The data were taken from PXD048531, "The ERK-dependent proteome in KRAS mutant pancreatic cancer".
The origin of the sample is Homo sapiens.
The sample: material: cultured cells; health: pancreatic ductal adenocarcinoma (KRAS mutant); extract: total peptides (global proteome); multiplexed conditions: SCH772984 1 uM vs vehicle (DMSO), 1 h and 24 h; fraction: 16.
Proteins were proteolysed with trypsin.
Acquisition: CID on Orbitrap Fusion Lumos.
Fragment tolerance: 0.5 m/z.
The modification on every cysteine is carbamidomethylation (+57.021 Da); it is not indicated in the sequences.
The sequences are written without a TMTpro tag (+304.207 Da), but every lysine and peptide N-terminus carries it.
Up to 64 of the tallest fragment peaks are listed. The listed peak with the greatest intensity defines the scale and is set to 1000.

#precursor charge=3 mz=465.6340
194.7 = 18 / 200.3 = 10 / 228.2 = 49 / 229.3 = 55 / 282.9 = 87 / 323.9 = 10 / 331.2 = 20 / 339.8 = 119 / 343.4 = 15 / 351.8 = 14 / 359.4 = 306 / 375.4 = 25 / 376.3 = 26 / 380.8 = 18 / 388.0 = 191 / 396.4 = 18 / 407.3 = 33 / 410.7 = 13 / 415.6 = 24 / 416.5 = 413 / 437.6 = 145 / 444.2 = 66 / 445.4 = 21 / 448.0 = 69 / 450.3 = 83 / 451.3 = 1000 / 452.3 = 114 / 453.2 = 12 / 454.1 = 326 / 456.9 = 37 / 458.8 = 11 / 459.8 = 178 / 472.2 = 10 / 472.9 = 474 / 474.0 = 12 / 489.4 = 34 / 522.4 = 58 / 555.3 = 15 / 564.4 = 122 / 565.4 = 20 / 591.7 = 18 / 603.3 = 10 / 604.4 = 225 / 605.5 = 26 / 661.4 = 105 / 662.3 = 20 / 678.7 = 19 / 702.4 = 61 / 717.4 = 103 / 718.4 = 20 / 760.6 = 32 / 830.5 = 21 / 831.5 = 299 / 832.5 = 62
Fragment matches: 451.3: y1 | 472.9: b6++ | 416.5: b5++ | 454.1: y5++ | 359.4: b4++ | 831.5: b5 | 604.4: b3 | 459.8: prec-H2O+++ | 564.4: y2 | 339.8: y3++ | 452.3: y1 13C | 661.4: y3-NH3 | 717.4: b4 | 282.9: y2++ | 832.5: b5 13C | 489.4: b2 | 407.3: b5-H2O++ | 376.3: b1 | 605.5: b3 13C | 565.4: y2 13C | 662.3: y3-NH3 13C | 718.4: b4 13C
Best match: ALDINIK
Assignment confidence: moderate, 80%
Lower-ranked matches: ALDLNLK, very weak, 15%
These differ only by I and L, which have the same mass.
Observed mass: 1393.880 Da